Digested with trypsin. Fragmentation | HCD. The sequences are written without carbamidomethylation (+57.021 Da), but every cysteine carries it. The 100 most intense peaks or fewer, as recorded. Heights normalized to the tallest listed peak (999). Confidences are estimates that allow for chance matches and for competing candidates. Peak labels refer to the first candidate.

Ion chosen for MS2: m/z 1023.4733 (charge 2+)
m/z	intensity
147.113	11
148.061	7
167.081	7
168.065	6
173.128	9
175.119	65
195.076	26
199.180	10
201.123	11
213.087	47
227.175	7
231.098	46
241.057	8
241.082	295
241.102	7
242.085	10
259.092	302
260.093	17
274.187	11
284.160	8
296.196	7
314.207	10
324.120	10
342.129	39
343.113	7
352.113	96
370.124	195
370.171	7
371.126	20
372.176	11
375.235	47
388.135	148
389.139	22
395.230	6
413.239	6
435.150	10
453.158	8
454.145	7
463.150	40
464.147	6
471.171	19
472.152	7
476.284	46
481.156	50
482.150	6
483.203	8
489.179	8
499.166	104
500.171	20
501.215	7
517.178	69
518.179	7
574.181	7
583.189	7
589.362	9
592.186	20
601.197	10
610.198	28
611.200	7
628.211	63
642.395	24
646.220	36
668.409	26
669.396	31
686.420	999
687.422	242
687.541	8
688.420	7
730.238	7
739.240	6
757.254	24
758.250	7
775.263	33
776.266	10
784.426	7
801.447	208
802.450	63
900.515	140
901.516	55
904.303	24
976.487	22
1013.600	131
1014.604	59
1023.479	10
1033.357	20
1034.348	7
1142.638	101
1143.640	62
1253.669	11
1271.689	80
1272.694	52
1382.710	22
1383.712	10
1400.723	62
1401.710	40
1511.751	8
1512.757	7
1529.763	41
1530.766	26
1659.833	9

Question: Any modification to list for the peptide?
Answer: No modifications to list.

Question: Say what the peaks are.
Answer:
y1 +R	175.119
y2 +V	274.187
y3 +T	375.235
y4 +T	476.284
y5 +L	589.362
y6 +P	686.420
y7 +D	801.447
y8 +V	900.515
y9 +L	1013.600
y10 +E	1142.638
y11 +E	1271.689
y12 +E	1400.723
y13 +E	1529.763
b2 +EE	259.092
b3 +E	388.135
b4 +E	517.178
b5 +E	646.220
b6 +E	775.263
b7 +E	904.303
b8 +E	1033.357
y6-H2O	668.409
y6-NH3	669.396
y7-NH3	784.426
y11-H2O	1253.669
y12-H2O	1382.710
y13-H2O	1511.751
b2-H2O	241.082
b3-H2O	370.124
b4-H2O	499.166
b5-H2O	628.211
b6-H2O	757.254
a2	231.098
a4	489.179
prec^2	1023.479
int(TV-CO)	173.128
int(TV)	201.123
int(DP)	213.087
int(EEL)	372.176
int(PLTT)	413.239
int(EEEL)	501.215
b2-H2O 13C	242.085
b2 13C	260.093
b3-H2O 13C	371.126
b3 13C	389.139
b4-H2O 13C	500.171
b4 13C	518.179
y6 13C	687.422
y6 13C2	688.420
b6 13C	776.266
y7 13C	802.450
y8 13C	901.516
y9 13C	1014.604
y10 13C	1143.640
y11 13C	1272.694
y12-H2O 13C	1383.712
y13-H2O 13C	1512.757
y13 13C	1530.766

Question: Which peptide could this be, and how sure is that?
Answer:
#1 EEEEEEEELVDPLTTVR	very strong

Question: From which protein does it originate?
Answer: Ubiquinol-cytochrome c reductase hinge protein (UQCRH, A0A9L0T1L1), residues 18 to 34.

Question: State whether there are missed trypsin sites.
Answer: Missed cleavages: none.

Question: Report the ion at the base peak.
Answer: The peak at m/z 686.420 is assigned to y6, which represents the last 6 residues (PLTTVR), charge 1+.